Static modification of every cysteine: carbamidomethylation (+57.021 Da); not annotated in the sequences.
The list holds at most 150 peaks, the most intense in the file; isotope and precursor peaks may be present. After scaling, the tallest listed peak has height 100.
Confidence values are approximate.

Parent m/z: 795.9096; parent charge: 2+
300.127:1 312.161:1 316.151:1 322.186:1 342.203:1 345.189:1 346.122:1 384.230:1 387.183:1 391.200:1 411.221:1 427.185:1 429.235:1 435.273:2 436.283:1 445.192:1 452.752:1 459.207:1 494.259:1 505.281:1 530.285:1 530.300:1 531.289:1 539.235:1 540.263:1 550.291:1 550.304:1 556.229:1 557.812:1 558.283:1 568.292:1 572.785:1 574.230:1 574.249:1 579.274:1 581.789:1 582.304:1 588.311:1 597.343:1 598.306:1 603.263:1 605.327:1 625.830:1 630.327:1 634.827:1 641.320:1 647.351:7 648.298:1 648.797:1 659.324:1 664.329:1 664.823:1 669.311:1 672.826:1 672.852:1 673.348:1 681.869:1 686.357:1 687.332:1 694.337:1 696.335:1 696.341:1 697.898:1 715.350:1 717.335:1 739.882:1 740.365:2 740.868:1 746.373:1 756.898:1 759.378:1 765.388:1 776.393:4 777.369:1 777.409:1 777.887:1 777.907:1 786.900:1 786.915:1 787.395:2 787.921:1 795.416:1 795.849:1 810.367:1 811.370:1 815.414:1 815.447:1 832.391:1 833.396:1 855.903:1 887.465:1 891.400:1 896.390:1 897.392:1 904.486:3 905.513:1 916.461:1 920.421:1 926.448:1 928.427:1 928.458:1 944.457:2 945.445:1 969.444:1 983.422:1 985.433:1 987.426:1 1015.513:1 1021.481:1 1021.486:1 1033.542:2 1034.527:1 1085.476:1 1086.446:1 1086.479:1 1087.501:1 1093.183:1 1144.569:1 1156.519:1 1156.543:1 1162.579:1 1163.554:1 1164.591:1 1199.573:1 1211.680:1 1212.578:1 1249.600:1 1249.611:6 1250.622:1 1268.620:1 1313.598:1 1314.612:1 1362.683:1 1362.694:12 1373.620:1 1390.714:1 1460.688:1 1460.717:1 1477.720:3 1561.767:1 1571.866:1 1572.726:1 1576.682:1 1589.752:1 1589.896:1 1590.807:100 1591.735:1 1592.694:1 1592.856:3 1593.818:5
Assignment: IDLSEEKEPDIFR (99%)
Molecular formula: C70H111N17O25
Precursor mass error: +6.9 ppm
Share of listed intensity explained: 77%
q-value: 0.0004
Protein: Phosphoenolpyruvate carboxykinase (ATP) (pckA, A0A3M7TBK3)
Position in protein: 285-297
Species: Chryseobacterium nematophagum
Specificity: one end was not made by the enzyme
Fragment ions: int DLS (316.151), y2 (322.186), b3 (342.203), int SEE (346.122), b4-18 (411.221), b4 (429.235), y3 (435.273), int DLSE (445.192), y7^2+ (452.752), int LSEE (459.207), a5 (530.285), b5-18 (540.263), y4 (550.304), b5 (558.283), y9-18^2+ (572.785), y9^2+ (581.789), y5-17 (630.327), y5 (647.351), b6-18 (669.311), y11-18^2+ (672.852), y11-18^2+ M+1 (673.348), y6 (776.393), precursor-18^2+ (786.900), precursor-17^2+ (787.395), b7 (815.414), y7-17 (887.465), y7 (904.486), a8 (916.461), b8-18 (926.448), b8 (944.457), y8-18 (1015.513), y8 (1033.542), y9-18 (1144.569), b10 (1156.543), y9 (1162.579), y10 (1249.611), y10 M+1 (1250.622), y11 (1362.694), y12-17 (1460.688), y12 (1477.720), precursor (1590.807)

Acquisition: The sample analysed here came from Chryseobacterium nematophagum. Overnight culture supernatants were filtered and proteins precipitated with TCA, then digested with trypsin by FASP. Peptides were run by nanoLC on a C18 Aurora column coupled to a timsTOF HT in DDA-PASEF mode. Experimental condition: material: culture supernatant (secreted proteins); time: overnight culture; extract: TCA precipitation. Enzyme: trypsin. The mass spectrometer used for acquisition was timsTOF HT.